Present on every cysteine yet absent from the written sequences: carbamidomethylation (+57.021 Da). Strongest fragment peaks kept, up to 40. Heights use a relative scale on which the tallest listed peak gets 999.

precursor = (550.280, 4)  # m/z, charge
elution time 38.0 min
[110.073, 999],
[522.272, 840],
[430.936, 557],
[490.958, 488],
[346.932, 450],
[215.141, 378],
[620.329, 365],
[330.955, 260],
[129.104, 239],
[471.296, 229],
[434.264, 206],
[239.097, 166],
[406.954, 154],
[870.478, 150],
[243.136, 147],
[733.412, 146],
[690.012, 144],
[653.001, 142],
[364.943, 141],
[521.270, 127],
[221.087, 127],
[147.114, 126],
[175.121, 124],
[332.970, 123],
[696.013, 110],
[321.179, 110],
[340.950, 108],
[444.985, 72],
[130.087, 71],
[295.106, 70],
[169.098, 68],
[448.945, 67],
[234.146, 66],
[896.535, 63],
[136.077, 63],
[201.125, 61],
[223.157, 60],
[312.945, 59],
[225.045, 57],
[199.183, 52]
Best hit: LEDNEKEQITQHIADLSSK
Match probability: 0.90
Runners-up: n/a
Modified residues: none
Chemical formula: C92H152N26O36
Matched intensity: 38%
Source protein: DNA ligase 3 (LIG3, P49916)
Protein's organism: Homo sapiens
Marked peaks: 110.073 [imm. H]; 215.141 [a2]; 620.329 [y6]; 129.104 [y1-H2O]; 434.264 [y4]; 870.478 [y8]; 243.136 [b2]; 733.412 [y7]; 147.114 [y1]; 321.179 [y3]; 130.087 [y1-NH3]; 234.146 [y2]

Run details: The biological source of the sample is Homo sapiens. Fragmentation technique: HCD.